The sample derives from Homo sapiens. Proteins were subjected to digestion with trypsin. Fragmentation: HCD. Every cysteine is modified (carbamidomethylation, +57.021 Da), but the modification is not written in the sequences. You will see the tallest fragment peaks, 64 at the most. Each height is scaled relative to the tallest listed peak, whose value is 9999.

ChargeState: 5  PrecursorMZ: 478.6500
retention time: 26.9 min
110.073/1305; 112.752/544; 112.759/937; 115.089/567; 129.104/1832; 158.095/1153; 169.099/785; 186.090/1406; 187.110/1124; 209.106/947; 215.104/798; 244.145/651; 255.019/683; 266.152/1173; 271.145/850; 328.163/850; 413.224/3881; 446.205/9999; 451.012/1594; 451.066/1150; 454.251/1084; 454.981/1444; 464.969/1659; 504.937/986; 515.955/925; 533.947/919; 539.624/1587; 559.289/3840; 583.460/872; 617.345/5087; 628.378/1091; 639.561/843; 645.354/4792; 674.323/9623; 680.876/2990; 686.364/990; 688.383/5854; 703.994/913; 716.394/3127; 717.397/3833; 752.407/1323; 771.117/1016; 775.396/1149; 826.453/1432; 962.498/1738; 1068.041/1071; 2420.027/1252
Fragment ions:
110.073: imm. H
158.095: y1-NH3
169.099: internal SV-H2O
186.090: internal NA
187.110: internal SV
209.106: internal AH
215.104: internal DV
244.145: b2
271.145: b5-H2O^2+
328.163: internal NAAA
413.224: y8^2+
446.205: b4
454.251: y14^3+
539.624: y17^3+
559.289: b5
617.345: y6
645.354: y13^2+
674.323: b6
680.876: y14^2+
688.383: y7
716.394: y15^2+
962.498: y9
Peptide call: SRSDIDVNAAAGAKAHHAAGQSVR (confidence 99%)
Chemical formula: C97H161N37O34
Cleavages seen: 12 of 23